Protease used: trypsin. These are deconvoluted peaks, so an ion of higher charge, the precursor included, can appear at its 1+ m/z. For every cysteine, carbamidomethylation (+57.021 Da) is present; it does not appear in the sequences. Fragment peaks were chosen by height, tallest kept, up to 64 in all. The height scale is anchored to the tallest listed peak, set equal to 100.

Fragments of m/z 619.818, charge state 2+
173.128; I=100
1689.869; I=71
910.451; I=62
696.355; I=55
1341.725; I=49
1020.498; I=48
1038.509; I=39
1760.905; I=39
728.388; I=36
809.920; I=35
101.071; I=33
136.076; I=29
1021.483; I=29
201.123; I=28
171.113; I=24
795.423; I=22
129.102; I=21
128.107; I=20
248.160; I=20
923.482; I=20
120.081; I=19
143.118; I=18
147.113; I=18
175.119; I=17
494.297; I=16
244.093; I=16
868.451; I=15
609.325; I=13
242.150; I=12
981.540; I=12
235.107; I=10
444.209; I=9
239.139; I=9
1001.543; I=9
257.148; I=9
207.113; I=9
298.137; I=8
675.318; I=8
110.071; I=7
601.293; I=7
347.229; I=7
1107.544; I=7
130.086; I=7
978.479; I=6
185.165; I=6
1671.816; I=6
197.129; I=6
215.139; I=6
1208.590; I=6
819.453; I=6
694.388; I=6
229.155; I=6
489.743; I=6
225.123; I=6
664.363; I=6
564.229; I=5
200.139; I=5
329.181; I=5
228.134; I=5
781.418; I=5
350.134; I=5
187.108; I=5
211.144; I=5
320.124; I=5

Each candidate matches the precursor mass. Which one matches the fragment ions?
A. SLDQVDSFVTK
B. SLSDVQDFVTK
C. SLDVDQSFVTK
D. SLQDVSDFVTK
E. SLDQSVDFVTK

SLQDVSDFVTK, candidate D. Matched b and y fragment ions: 10 for A, 7 for B, 7 for C, 12 for D and 10 for E.

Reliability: near certain, 99%
Peak labels: 101.071: Imm-Q, 120.081: Imm-F, 129.102: y1-H2O, 130.086: y1-NH3, 147.113: y1, 173.128: a2, 187.108: int(VS), 201.123: b2, 242.150: int(LQ), 244.093: int(QD), 248.160: y2, 329.181: b3, 347.229: y3, 350.134: int(SDF), 444.209: b4, 494.297: y4, 609.325: y5, 696.355: y6, 795.423: y7, 910.451: y8, 1020.498: y9-H2O, 1021.483: y9-NH3, 1038.509: y9